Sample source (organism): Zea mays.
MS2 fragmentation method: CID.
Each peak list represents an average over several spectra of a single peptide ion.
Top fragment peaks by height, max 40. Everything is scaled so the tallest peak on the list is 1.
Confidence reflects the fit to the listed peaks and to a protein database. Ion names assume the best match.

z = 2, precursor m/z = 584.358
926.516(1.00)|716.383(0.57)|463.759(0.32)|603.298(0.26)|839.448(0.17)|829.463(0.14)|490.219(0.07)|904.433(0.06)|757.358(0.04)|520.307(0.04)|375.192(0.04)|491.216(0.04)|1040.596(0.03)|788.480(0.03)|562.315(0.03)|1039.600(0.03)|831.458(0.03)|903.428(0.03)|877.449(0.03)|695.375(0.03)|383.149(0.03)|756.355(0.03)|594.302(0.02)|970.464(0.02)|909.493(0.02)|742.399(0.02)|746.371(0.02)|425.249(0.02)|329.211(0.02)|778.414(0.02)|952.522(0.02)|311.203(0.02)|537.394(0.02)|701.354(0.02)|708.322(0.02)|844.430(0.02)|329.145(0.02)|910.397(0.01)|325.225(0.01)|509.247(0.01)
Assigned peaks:
- y(3), 375.19
- y(8)^2, 463.76
- y(4), 490.22
- y(4) M+1, 491.22
- y(9)^2, 520.31
- y(5), 603.30
- y(6), 716.38
- y(7), 829.46
- y(8)-NH3, 909.49
- y(8), 926.52
- y(9), 1039.60
- y(9) M+1, 1040.60
Proposed peptide: KIPILIDAER
Confidence in the match: 99%
Modifications: none | Molecular formula: C53H94N14O15 | Matched intensity: 77% | Bonds covered: 7 of 9 | Order taken from the database: A8-R10